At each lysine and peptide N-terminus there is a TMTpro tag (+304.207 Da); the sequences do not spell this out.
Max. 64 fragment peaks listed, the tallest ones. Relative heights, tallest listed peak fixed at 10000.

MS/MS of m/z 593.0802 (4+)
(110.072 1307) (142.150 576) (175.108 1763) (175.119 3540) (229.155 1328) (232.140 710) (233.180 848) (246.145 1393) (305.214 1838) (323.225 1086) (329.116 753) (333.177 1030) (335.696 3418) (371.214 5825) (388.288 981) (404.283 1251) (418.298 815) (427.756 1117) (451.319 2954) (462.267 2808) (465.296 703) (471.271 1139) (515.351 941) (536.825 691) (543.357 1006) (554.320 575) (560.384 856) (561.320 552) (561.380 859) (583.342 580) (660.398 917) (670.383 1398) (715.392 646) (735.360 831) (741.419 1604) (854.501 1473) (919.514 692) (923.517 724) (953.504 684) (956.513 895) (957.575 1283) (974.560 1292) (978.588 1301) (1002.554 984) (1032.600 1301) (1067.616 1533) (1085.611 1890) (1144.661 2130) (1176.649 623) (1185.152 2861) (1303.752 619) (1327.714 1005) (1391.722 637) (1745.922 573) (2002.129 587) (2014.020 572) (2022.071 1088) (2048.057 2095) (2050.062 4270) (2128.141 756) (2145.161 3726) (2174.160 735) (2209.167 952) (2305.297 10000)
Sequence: VRPSEEM(ox)IELEKER (90%)
Molecular formula: C89[13C]14H175N23[15N]4O33S
Calculated mass: 2368.2917 Da
Precursor error: -0.0 ppm
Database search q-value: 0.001
Source protein: PALM2-AKAP2 fusion protein (Pakap, O54931)
Position in protein: 405-418
Observed mass: 2368.292 Da
Stretches of unproven order: P3-E6, M7-I8, L10-E13
Assigned peaks: 175.12 y1; 978.59 y5; 554.32 y6²⁺; 404.28 b1; 560.38 b2; 1002.55 b6; 1391.72 b9; 1303.75 y8-CH4SO; 1745.92 y12-CH4SO; 543.36 b2-NH3; 1327.71 b9-CH4SO; 974.56 a6; 1185.15 parent²⁺; 305.21 intact tag

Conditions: Organism: Mus musculus. Sample conditions: strain: C57BL/6J; genotype: wild type; mixed in run: ages 6, 15, 24 and 30 months. The proteins were cleaved with trypsin. What were the spectra measured on? Orbitrap Fusion Lumos.